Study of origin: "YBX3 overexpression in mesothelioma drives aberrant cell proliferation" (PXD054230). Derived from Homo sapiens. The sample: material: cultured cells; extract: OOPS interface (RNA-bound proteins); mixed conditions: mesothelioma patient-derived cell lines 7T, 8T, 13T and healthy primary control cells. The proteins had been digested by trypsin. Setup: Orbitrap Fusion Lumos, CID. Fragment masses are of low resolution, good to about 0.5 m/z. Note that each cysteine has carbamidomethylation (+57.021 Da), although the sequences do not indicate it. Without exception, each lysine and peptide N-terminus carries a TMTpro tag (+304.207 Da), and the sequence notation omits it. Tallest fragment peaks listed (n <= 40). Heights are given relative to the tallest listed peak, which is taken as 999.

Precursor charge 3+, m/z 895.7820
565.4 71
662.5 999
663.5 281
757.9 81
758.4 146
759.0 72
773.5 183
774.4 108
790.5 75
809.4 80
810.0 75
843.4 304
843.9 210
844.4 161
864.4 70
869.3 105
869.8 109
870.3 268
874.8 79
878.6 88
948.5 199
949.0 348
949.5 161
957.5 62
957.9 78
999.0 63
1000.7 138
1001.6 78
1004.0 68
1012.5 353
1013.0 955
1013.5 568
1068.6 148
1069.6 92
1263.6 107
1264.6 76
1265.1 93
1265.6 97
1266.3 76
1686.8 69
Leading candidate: RCESCAPGYEGNPIQPGGK
Estimated probability: 0.90
Close rivals: nothing close
Modified residues: only the fixed ones
Chemical formula: C101[13C]14H183N29[15N]4O36S2
Intensity explained: 42%
Bonds covered: 6 of 18
From protein: Basement membrane-specific heparan sulfate proteoglycan core protein (HSPG2, P98160)
Residues: 850-868
Organism: Homo sapiens
Neutral mass: 2684.324 Da
Order not fixed by the main ion series: R1-A6, P7-E10, G11-N12, P13-I14, G17-K19
Peak labels:
565.4 71 y3
662.5 999 y4
663.5 281 y4 isotope
757.9 81 b10++
758.4 146 unassigned
759.0 72 unassigned
773.5 183 y5-NH3
774.4 108 y5-NH3 isotope
790.5 75 y5
809.4 80 unassigned
810.0 75 unassigned
843.4 304 b12++
843.9 210 unassigned
844.4 161 unassigned
864.4 70 unassigned
869.3 105 unassigned
869.8 109 unassigned
870.3 268 unassigned
874.8 79 unassigned
878.6 88 unassigned
948.5 199 b14++
949.0 348 unassigned
949.5 161 unassigned
957.5 62 unassigned
957.9 78 unassigned
999.0 63 unassigned
1000.7 138 y7
1001.6 78 y7 isotope
1004.0 68 unassigned
1012.5 353 b15++
1013.0 955 unassigned
1013.5 568 unassigned
1068.6 148 b6
1069.6 92 b6 isotope
1263.6 107 unassigned
1264.6 76 unassigned
1265.1 93 unassigned
1265.6 97 unassigned
1266.3 76 unassigned
1686.8 69 unassigned